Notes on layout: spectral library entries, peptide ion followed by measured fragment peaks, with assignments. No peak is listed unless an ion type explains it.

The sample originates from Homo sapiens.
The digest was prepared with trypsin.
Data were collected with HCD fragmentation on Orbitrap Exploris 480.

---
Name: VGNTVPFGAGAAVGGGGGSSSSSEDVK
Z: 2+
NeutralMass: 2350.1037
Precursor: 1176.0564
mz: [246.182, 271.141, 344.195, 354.177, 372.188, 443.262, 453.246, 471.256, 501.246, 940.937, 1039.449, 1096.476, 1153.496, 1210.520, 1309.588, 1380.625, 1451.667, 1508.683, 1579.723, 1783.818, 1862.862, 1880.871]
intensity: [8, 8, 5, 30, 24, 14, 30, 15, 6, 41, 4, 6, 8, 41, 16, 15, 5, 18, 6, 4, 6, 100]
ann: ["y2", "b3", "a4", "b4-H2O", "b4", "a5", "b5-H2O", "b5", "internal PFGAGA", "y22^2", "y11", "y12", "y13", "y14", "y15", "y16", "y17", "y18", "y19", "y21", "y22-H2O", "y22"]
Probability correct: 0.99

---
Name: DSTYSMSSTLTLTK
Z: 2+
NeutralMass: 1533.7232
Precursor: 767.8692
mz: [175.071, 185.056, 203.067, 237.124, 248.161, 251.103, 265.119, 286.104, 304.115, 361.246, 449.168, 462.290, 536.200, 575.379, 657.836, 676.428, 763.460, 850.491, 981.531, 1050.550, 1068.562, 1231.628]
intensity: [6, 6, 5, 21, 15, 6, 6, 61, 10, 10, 9, 21, 6, 7, 12, 9, 20, 57, 43, 10, 100, 31]
ann: ["a2", "b2-H2O", "b2", "internal TY-CO", "y2", "internal YS", "internal TY", "b3-H2O", "b3", "y3", "b4-H2O", "y4", "b5-H2O", "y5", "y12-H2O^2", "y6", "y7", "y8", "y9", "y10-H2O", "y10", "y11"]
Probability correct: 0.99

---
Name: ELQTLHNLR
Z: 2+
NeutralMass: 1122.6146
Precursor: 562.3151
mz: [175.119, 215.140, 225.124, 242.151, 243.132, 270.157, 288.204, 353.182, 402.247, 432.248, 454.233, 539.306, 652.393, 753.439, 881.499]
intensity: [37, 100, 20, 13, 9, 11, 15, 19, 35, 9, 14, 65, 33, 57, 25]
ann: ["y1", "a2", "b2-H2O", "internal LQ", "b2", "y4^2", "y2", "b3-H2O", "y3", "y7-H2O^2", "b4-H2O", "y4", "y5", "y6", "y7"]
Probability correct: 0.99